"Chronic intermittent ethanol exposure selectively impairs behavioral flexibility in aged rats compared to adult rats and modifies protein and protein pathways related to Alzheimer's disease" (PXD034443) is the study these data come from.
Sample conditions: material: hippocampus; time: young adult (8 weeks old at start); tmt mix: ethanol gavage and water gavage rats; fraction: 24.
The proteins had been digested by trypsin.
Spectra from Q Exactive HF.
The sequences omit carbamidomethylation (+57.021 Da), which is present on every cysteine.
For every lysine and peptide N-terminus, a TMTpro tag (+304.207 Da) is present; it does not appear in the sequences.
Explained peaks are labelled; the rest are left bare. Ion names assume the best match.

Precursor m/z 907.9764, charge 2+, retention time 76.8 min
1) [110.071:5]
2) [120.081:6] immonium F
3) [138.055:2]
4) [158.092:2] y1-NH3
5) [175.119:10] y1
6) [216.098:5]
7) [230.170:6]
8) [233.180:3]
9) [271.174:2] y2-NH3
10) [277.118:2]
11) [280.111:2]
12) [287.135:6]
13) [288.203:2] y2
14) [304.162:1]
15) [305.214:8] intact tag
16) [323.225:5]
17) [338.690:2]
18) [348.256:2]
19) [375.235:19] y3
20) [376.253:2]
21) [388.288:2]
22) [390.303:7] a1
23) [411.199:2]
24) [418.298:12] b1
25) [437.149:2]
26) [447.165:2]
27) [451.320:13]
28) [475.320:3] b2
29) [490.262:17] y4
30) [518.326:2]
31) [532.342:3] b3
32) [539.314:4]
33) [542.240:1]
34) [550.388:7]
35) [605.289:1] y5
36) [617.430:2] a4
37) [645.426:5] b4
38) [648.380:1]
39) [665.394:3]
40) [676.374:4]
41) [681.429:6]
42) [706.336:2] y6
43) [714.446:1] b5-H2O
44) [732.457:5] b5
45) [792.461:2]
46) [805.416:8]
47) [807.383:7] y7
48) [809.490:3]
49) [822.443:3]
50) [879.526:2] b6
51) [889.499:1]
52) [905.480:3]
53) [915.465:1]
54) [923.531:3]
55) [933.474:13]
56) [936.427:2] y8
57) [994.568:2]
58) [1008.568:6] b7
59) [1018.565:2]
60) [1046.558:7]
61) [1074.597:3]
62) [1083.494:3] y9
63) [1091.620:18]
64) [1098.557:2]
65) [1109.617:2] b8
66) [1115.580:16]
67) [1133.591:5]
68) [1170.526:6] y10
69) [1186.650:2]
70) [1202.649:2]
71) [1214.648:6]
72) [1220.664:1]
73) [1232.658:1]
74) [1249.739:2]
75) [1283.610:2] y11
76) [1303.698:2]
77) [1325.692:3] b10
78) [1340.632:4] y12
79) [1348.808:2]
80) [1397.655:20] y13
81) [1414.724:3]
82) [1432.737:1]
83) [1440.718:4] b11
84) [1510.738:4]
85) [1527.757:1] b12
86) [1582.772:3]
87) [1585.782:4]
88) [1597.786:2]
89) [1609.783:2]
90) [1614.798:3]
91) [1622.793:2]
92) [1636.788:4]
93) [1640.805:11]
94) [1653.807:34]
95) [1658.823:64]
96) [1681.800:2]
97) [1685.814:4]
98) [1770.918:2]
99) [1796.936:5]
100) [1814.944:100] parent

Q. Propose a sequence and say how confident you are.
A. IGGLSFETTDDSLR
Assignment confidence: 99%